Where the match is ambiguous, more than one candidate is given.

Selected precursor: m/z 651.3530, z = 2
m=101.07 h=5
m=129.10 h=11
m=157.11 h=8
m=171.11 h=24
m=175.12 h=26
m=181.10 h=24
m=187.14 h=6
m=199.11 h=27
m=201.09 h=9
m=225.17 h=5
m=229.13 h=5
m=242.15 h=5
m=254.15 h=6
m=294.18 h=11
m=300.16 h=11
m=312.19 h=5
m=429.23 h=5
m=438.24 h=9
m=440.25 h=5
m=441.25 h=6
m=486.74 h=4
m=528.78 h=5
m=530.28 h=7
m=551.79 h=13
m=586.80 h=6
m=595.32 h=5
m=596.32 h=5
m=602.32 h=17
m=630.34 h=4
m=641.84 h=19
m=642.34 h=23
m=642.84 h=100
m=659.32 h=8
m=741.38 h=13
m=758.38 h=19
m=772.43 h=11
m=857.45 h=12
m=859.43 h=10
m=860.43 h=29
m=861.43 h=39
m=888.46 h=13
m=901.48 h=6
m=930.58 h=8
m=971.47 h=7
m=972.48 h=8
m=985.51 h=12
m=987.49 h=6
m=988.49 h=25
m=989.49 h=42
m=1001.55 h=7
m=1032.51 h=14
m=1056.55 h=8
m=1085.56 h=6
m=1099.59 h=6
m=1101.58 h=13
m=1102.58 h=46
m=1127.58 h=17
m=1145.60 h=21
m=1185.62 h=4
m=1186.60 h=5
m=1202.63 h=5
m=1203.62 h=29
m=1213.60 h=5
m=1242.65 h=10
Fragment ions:
ion	m/z
y1 +R	175.12
y7	772.43
y8 +E	901.48
y9 +M	1032.51
y10 +I	1145.60
b4	530.28
b5 +E	659.32
b6 +V	758.38
b7 +V	857.45
b7 2+	429.23
b8 +Q	985.51
b9 +A	1056.55
b9 2+	528.78
b10 +A	1127.58
y1-H2O	157.11
y2-NH3	229.13
a10	1099.59
p-H2O 2+	642.34
p-NH3 2+	642.84
immonium Q	101.07
Peptide call: RIMEEVVQAAR (very high, 99%)
Chemical formula: C54H96N18O17S
Monoisotopic mass: 1300.6922 Da
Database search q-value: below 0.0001
Protein: 2-dehydropantoate 2-reductase (Amuc_1859, B2UN62)
Location: 220-230
Protein's organism: Akkermansia muciniphila
Order not shown by the fragments: none

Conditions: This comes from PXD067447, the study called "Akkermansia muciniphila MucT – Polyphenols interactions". Sampled organism(s): Akkermansia muciniphila ATCC BAA-835. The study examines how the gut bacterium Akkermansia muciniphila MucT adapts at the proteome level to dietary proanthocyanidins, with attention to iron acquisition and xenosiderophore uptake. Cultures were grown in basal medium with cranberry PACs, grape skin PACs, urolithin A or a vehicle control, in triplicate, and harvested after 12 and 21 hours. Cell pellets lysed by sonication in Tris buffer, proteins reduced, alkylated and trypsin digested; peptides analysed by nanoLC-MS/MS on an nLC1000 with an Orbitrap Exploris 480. Sample details: strain: MucT (ATCC BAA-835); material: cells; medium: basal medium; treatment: vehicle control; time: 12 h. Peptides were produced with trypsin as the protease. Fragment spectra were generated by HCD and measured on Orbitrap Exploris 480.